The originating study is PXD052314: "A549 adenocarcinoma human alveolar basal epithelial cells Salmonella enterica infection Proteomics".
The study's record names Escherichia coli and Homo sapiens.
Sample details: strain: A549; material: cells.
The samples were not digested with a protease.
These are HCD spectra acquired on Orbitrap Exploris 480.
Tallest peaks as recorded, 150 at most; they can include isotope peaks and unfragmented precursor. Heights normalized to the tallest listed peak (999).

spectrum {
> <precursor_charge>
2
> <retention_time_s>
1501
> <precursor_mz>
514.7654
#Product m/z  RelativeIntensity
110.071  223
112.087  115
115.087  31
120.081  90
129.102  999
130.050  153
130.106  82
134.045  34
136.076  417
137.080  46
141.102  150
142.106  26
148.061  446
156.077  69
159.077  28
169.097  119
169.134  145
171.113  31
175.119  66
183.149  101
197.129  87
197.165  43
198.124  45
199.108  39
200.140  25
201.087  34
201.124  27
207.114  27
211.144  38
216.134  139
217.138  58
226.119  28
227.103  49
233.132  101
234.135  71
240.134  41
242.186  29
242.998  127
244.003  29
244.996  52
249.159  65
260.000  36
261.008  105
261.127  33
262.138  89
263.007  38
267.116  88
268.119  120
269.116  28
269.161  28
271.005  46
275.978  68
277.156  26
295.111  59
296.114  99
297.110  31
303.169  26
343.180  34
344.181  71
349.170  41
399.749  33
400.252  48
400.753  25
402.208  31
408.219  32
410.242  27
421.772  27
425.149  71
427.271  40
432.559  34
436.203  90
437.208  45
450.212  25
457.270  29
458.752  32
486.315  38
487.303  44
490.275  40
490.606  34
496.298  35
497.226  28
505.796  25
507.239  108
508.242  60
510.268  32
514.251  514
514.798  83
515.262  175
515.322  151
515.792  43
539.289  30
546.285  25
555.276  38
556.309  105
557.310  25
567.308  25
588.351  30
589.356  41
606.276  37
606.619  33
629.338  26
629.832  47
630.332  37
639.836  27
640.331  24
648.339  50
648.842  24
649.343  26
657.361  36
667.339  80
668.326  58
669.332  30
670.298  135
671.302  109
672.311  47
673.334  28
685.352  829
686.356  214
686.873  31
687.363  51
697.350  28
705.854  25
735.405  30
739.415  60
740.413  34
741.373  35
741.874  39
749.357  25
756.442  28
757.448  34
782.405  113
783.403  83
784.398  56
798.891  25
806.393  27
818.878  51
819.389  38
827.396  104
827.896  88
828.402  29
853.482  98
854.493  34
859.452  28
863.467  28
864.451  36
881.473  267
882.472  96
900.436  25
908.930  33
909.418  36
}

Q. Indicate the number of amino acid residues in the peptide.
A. Length: 9 residues.

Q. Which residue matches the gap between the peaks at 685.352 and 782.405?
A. Observed difference: 97.053. Matching residue: proline (P). Residue mass: 97.053.

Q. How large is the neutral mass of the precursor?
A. 1027.516 Da, calculated as (m/z − 1.00728) × 2.

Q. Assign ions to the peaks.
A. 130.050: y1-H2O, 148.061: y1, 169.097: b2-NH3, 343.180: b6++, 344.181: y3, 410.242: b4-NH3, 427.271: b4, 556.309: b5, 557.310: b5 13C, 657.361: a6, 667.339: b6-H2O, 668.326: b6-NH3, 669.332: b6-NH3 13C, 685.352: b6, 686.356: b6 13C, 687.363: b6 13C2, 782.405: b7, 783.403: b7 13C, 853.482: a8, 854.493: a8 13C, 863.467: b8-H2O, 864.451: b8-NH3, 881.473: b8, 882.472: b8 13C, 900.436: y8

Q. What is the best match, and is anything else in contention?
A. KGLQEEPVE (0.99)
Another precursor seems to contribute: APLKSKMIYASSKD (3+), giving 134.045: y1, 262.138: y2, 349.170: y3, 436.203: y4, 507.239: y5, 756.442: b7